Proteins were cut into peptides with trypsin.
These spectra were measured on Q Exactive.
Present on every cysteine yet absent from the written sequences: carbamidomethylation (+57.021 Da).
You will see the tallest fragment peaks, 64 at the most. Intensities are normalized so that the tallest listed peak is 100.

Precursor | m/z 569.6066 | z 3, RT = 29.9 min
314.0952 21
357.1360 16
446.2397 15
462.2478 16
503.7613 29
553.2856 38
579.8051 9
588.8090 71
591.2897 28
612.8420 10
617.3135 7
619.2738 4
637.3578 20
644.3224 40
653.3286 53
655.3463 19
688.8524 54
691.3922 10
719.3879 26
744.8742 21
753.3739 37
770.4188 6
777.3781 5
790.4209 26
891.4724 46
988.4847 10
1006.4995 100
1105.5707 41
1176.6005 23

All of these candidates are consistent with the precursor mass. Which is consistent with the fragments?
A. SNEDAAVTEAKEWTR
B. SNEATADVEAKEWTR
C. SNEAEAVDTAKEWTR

Answer C: SNEAEAVDTAKEWTR. Series b and y, matched ions: 6 for A, 7 for B and 15 for C.

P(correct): 99%
Marked peaks: y8 1006.4995 | y10^2 588.8090 | y12^2 688.8524 | y11^2 653.3286 | y7 891.4724 | y9 1105.5707 | y11-H2O^2 644.3224 | y9^2 553.2856 | y13^2 753.3739 | y8^2 503.7613 | y4 591.2897 | y5 719.3879 | y6 790.4209 | y10 1176.6005 | b3-NH3 314.0952 | y3 462.2478 | y7^2 446.2397 | y8-H2O 988.4847 | y10-H2O^2 579.8051